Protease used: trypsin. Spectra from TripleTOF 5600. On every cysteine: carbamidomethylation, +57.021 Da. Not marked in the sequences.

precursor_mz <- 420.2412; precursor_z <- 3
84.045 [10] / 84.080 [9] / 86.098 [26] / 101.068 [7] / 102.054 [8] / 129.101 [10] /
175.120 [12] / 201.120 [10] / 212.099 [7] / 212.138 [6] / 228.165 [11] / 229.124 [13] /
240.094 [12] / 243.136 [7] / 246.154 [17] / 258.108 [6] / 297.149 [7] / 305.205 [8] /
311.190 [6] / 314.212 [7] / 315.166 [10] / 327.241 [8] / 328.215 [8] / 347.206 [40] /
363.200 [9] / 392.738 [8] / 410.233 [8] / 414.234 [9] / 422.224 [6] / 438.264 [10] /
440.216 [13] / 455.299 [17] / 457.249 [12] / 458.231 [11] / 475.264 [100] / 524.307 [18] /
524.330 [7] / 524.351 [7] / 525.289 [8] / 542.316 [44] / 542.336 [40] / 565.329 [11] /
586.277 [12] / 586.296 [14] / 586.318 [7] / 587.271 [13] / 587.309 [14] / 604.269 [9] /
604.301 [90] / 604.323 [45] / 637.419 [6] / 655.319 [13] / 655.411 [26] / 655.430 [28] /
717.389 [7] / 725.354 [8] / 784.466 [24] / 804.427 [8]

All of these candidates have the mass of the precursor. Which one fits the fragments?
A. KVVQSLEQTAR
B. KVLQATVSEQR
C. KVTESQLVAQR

KVVQSLEQTAR, option A.

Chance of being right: 99%
Labelled peaks: y_1+ 175.120, y_2+ 246.154, y_3+ 347.206, y_4+ 475.264, y_5+ 604.301, y_6+ 717.389, y_7+ 804.427, b_3+ 327.241, b_4+ 455.299, b_5+ 542.336, b_6+ 655.411, b_6++ 328.215, b_7+ 784.466, b_7++ 392.738, y_4-H2O+ 457.249, y_4-NH3+ 458.231, y_5-H2O+ 586.296, y_5-NH3+ 587.271, b_4-NH3+ 438.264, b_5-H2O+ 524.330, b_6-H2O+ 637.419, parent-H2O+++ 414.234, internal LE 243.136, internal EQ 258.108, internal VQS 315.166, imm(E-H2O) 84.045, imm(K-NH3) 84.080, imm(L/I) 86.098